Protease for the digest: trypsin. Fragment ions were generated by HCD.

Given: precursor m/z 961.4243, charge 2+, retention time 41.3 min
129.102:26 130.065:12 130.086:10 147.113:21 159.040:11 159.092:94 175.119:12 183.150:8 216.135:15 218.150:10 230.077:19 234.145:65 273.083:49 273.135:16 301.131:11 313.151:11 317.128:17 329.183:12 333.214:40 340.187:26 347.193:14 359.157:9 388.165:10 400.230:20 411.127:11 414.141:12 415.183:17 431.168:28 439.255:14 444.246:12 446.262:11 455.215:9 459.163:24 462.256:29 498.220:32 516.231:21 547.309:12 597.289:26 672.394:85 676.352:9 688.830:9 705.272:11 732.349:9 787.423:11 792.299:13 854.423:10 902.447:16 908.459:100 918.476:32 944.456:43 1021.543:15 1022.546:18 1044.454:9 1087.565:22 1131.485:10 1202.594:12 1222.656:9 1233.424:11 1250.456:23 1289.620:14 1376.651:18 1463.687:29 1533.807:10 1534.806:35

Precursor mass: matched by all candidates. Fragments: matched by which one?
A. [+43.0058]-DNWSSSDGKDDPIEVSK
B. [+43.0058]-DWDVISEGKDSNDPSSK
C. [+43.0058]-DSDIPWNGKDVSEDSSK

Best fit: A
How many b and y ions match? 18 for A, 3 for B and 3 for C.

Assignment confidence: very high, 99%
Fragment matches: y1-H2O 129.102 | y1-NH3 130.086 | y1 147.113 | b1 159.040 | immonium W 159.092 | y2-H2O 216.135 | y2 234.145 | b2 273.083 | internal-NW-CO 273.135 | internal-NW 301.131 | y3 333.214 | internal-PIE 340.187 | internal-KDD 359.157 | internal-NWS 388.165 | a3 431.168 | internal-PIEV 439.255 | y4-H2O 444.246 | internal-DPIE 455.215 | b3 459.163 | y4 462.256 | y6 672.394 | y13²⁺ 688.830 | y14²⁺ 732.349 | y7 787.423 | y8 902.447 | y10 1087.565 | y11 1202.594 | b11-NH3 1233.424 | b11 1250.456 | y12 1289.620 | y13 1376.651 | y14 1463.687